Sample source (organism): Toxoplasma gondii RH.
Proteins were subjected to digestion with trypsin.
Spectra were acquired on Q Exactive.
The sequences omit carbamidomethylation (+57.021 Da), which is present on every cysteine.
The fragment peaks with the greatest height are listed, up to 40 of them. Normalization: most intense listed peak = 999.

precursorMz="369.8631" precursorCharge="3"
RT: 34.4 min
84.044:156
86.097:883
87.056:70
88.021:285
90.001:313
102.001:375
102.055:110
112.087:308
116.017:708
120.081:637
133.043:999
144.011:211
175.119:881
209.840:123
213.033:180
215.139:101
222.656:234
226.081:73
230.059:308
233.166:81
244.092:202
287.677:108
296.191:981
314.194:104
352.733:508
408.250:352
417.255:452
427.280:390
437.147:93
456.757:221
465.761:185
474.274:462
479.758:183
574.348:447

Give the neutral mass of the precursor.
(m/z − 1.00728) × 3 = 1106.567 Da.

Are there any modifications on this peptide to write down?
No, there is none to report.

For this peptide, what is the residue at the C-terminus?
Arginine, symbol R.

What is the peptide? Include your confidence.
CNELFLRR
Probability: 99%

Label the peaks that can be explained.
84.044: E-H2O immonium | 86.097: L/I immonium | 87.056: N immonium | 102.055: E immonium | 112.087: R-NH3 immonium | 120.081: F immonium | 133.043: a1 | 175.119: y1 | 222.656: y3^2+ | 226.081: internal NE-H2O | 244.092: internal NE | 287.677: y4-NH3^2+ | 296.191: y4^2+ | 314.194: y2-NH3 | 352.733: y5^2+ | 408.250: y6-H2O^2+ | 417.255: y6^2+ | 427.280: y3-NH3 | 465.761: y7-NH3^2+ | 474.274: y7^2+ | 574.348: y4-NH3

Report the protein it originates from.
Ribosomal protein L21, putative (BN1205_006195, A0A125YMU1), residues 101 to 108.